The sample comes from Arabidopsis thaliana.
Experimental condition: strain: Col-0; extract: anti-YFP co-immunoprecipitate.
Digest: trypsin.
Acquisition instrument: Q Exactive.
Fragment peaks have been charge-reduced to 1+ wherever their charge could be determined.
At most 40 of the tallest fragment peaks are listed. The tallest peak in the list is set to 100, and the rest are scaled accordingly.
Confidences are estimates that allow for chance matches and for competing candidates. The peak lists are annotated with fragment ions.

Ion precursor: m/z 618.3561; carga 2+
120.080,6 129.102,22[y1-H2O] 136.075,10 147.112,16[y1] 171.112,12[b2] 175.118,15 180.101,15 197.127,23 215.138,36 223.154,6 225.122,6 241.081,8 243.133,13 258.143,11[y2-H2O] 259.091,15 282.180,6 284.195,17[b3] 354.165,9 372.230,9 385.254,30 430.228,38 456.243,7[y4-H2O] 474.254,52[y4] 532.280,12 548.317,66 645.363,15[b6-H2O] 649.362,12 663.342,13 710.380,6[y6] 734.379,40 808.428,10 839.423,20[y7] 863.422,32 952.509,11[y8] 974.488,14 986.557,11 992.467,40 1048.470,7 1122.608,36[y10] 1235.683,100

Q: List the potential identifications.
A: IGLIEHVPTEK
Assignment confidence: firm